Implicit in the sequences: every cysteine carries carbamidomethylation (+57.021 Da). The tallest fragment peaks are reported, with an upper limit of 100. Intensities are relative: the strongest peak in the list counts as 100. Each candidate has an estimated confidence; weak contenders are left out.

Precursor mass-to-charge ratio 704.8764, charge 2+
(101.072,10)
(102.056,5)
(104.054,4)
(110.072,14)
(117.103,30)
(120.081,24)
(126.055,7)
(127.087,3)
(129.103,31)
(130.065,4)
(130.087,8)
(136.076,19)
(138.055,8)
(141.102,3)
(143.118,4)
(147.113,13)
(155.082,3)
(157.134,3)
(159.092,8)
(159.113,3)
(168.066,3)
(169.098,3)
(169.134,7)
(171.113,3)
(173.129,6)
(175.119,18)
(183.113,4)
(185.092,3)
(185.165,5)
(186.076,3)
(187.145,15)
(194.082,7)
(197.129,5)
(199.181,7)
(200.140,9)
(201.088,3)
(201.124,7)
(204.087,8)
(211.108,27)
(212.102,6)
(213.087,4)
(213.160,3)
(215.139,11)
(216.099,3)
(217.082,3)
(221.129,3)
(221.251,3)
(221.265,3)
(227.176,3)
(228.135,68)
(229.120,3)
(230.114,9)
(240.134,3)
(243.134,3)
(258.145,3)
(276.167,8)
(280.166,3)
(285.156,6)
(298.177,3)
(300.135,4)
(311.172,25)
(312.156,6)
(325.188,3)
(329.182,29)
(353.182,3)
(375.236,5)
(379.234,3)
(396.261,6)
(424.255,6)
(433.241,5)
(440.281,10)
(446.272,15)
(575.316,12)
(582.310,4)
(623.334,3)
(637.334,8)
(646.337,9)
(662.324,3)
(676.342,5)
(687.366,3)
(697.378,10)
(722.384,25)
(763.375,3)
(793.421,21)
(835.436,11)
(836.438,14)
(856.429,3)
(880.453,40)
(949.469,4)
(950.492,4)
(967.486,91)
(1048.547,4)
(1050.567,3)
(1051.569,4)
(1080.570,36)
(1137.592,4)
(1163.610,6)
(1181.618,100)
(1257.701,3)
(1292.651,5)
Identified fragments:
- Imm-Q, 101.072
- Imm-E, 102.056
- Imm-F, 120.081
- int(AV-CO), 143.118
- int(AV), 171.113
- int(LS-CO), 173.129
- y1, 175.119
- int(LS-H2O), 183.113
- int(TL-CO), 187.145
- int(TL-H2O), 197.129
- a2, 200.140
- int(EA), 201.088
- int(LS), 201.124
- b2-NH3, 211.108
- int(QT-H2O), 212.102
- int(TL), 215.139
- b2, 228.135
- int(QT), 230.114
- y2, 276.167
- b3-H2O, 311.172
- b3-NH3, 312.156
- b3, 329.182
- y6-NH3++, 353.182
- y3, 375.236
- b4-H2O, 424.255
- y4, 446.272
- y5, 575.316
- y11-H2O++, 582.310
- y12-H2O++, 646.337
- b7, 687.366
- y6, 722.384
- y7, 793.421
- y8, 880.453
- y9-H2O, 949.469
- y9, 967.486
- y10, 1080.570
- y11-H2O, 1163.610
- y11, 1181.618
- y12-NH3, 1292.651
Interpretation: VQTLSSAFEAVTR (99%)
Modified residues: none
Chemical formula: C61H101N17O21
Calculated monoisotopic mass: 1407.7358 Da
Error: +1.7 ppm
Share of listed intensity explained: 65%
Cleavages seen: 11 of 12
Protein: Membrane-associated phosphatidylinositol transfer protein 1 (PITPNM1, O00562)
Position in protein: 453-465
Order taken from the database: V1-Q2

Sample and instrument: The sample comes from Homo sapiens. Sample conditions: material: bladder tissue; method: LC-MS/MS, Q Exactive HF. Fragmentation mode: HCD.